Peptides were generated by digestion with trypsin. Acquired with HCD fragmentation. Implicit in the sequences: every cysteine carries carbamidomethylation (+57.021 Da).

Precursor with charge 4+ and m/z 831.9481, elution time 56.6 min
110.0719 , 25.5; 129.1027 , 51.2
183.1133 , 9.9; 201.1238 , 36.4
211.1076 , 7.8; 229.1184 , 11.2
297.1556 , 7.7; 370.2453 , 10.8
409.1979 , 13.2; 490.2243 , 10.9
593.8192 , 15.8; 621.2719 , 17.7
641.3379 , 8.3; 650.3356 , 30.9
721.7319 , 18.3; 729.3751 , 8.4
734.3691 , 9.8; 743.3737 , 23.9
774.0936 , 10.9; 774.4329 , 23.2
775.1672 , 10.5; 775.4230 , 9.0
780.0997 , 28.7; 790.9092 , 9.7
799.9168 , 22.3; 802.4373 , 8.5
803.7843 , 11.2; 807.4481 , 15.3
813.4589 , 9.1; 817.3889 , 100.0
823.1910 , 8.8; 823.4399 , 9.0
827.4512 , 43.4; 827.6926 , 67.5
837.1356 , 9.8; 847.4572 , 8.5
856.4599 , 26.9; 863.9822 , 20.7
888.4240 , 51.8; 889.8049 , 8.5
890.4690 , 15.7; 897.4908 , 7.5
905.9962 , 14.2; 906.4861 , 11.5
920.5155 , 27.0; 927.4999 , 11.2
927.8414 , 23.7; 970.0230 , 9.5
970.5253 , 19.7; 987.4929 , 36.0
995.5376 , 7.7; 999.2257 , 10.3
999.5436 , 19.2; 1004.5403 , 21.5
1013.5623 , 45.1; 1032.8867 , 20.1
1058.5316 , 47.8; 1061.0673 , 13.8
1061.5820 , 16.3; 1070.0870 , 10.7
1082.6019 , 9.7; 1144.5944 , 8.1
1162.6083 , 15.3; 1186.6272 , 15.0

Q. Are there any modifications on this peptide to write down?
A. No, none to report.

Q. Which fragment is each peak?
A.
mz,ion
110.07,imm. H
129.10,y1-H2O
201.12,a2
211.11,b2-H2O
229.12,b2
370.25,KAVA internal
409.20,y7++
490.22,y4
593.82,y11++
621.27,y5
650.34,b11++
721.73,y19+++
734.37,b12-H2O++
743.37,b12++
780.10,b20+++
790.91,b13-H2O++
799.92,b13++
802.44,y21+++
807.45,y15++
817.39,y7
827.45,p-H2O++++
827.69,p-NH3++++
847.46,b14-H2O++
856.46,b14++
863.98,y16++
888.42,y8
889.80,y23+++
906.00,b15++
920.52,y17++
927.50,y24+++
927.84,y24+++ iso1
970.02,b16++
970.53,b16++ iso1
987.49,y9
1004.54,b17-H2O++
1013.56,y18++
1032.89,y27+++
1058.53,y10
1061.07,b18-H2O++
1070.09,b18++
1144.59,b10-H2O
1162.61,b10
1186.63,y11

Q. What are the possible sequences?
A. EVTSKLFDEIHWIIVQSLKAVAPVMNNDK
Reliability: near certain, 99%